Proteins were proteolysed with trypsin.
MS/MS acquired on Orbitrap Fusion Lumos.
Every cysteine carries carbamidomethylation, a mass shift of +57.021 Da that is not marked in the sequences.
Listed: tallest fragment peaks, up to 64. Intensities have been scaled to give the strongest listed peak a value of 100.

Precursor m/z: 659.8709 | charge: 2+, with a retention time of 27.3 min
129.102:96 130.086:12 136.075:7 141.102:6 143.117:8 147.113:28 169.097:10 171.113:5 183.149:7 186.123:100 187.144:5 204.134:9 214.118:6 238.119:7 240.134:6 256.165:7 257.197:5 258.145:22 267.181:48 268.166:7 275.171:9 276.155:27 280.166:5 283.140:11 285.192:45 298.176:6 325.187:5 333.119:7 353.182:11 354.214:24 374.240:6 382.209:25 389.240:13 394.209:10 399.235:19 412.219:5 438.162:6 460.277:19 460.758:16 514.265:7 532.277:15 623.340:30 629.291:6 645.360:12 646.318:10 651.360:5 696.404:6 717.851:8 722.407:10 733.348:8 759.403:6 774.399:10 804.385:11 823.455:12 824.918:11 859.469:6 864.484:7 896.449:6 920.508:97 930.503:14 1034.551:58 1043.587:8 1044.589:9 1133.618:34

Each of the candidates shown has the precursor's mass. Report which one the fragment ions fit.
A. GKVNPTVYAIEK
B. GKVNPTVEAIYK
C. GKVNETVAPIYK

GKVNPTVYAIEK (A).

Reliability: firm
Labelled peaks: 129.102 y1-H2O+, 130.086 y1-NH3+, 136.075 imm(Y), 147.113 y1+, 169.097 b2-NH3+, 186.123 b2+, 214.118 VN internal, 257.197 a3+, 258.145 y2-H2O+, 267.181 b3-H2O+, 268.166 b3-NH3+, 276.155 y2+, 280.166 PTV-H2O internal, 285.192 b3+, 298.176 PTV internal, 382.209 b4-NH3+, 389.240 y3+, 399.235 b4+, 412.219 VNPT internal, 460.277 y4+, 460.758 y8++, 532.277 PTVYA internal, 623.340 y5+, 645.360 PTVYAI internal, 651.360 prec-NH3++, 696.404 b7+, 722.407 y6+, 823.455 y7+, 859.469 b8+, 920.508 y8+, 930.503 b9+, 1034.551 y9+, 1043.587 b10+, 1044.589 b10+ 13C, 1133.618 y10+